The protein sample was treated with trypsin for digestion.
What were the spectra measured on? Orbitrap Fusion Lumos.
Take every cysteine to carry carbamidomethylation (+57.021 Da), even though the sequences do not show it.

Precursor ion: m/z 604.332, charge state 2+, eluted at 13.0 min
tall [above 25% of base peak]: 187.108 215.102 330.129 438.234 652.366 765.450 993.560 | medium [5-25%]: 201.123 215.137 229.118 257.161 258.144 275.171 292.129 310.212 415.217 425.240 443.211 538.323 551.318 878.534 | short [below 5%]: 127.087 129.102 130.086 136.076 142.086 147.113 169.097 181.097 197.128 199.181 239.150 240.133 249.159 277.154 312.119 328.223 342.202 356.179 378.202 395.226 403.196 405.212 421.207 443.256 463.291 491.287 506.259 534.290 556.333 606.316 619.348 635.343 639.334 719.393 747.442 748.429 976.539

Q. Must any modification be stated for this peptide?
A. No reportable modification.

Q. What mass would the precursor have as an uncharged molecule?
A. Take the m/z, subtract 1.00728, multiply what remains by 2, and you get 1206.649 Da.

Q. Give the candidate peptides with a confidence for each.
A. DVDIITLYQK
Estimated probability: 0.99
Other possibilities: none found

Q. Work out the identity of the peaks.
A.
147.11	y1
275.17	y2
438.23	y3
551.32	y4
652.37	y5
765.45	y6
878.53	y7
993.56	y8
215.10	b2
330.13	b3
443.21	b4
129.10	y1-H2O
130.09	y1-NH3
257.16	y2-H2O
258.14	y2-NH3
421.21	y3-NH3
534.29	y4-NH3
635.34	y5-NH3
747.44	y6-H2O
748.43	y6-NH3
976.54	y8-NH3
312.12	b3-H2O
639.33	b6-H2O
187.11	a2
415.22	a4
197.13	int(IT-H2O)
201.12	int(DI-CO)
215.14	int(IT)
229.12	int(DI)
249.16	int(LY-CO)
277.15	int(LY)
292.13	int(YQ)
310.21	int(IIT-H2O)
328.22	int(IIT)
342.20	int(DII)
378.20	int(TLY)
405.21	int(LYQ)
491.29	int(ITLY)
506.26	int(TLYQ)
136.08	imm Y

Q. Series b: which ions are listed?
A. b2, b3 and b4.

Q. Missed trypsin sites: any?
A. The peptide contains none.

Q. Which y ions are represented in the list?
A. y1, y2, y3, y4, y5, y6, y7 and y8.